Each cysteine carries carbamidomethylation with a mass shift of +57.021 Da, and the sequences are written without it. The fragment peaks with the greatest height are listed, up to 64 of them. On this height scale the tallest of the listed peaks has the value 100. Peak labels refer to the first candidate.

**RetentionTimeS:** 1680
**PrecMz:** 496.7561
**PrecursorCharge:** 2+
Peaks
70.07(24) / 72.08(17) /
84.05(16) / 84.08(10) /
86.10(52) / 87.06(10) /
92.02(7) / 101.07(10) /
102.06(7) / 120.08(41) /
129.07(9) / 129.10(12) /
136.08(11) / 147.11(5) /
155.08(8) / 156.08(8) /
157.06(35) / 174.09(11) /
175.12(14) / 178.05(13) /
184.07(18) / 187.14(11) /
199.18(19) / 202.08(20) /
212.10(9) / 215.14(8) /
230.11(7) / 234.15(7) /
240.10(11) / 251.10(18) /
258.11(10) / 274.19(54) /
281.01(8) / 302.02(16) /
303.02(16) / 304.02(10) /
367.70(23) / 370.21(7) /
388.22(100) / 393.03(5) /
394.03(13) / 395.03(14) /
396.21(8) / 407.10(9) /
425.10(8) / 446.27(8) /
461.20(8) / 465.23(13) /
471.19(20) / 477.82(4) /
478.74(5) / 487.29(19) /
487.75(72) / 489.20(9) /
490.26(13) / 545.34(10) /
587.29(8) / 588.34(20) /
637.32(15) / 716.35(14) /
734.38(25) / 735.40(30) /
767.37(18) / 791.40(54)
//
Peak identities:
y1 +K: 147.11
y2 +S: 234.15
y4 +PG: 388.22
y5 +V: 487.29
y6 +T: 588.34
y7 +F: 735.40
b2 +QE: 258.11
y1-H2O: 129.10
y4-H2O: 370.21
b2-H2O: 240.10
b4-NH3: 489.20
b5-H2O: 587.29
a1: 101.07
a2: 230.11
p-H2O^2: 487.75
P immonium: 70.07
V immonium: 72.08
E-H2O immonium: 84.05
K-NH3 immonium: 84.08
E immonium: 102.06
F immonium: 120.08
Call: QEFTVPGSK
Confidence in the match: 99%
Other possibilities: none in contention
Modifications: none | Molecular formula: C44H69N11O15 | Calculated monoisotopic mass: 991.4975 Da | Matched intensity: 40% | Backbone bonds with an ion: 6 of 8 | From protein: Fibronectin (FN1, P02751) | Protein positions: 1583-1591 | Precursor neutral mass: 991.498 Da

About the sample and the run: Taxon: Homo sapiens. For digestion, trypsin was used. Ion dissociation was performed by HCD.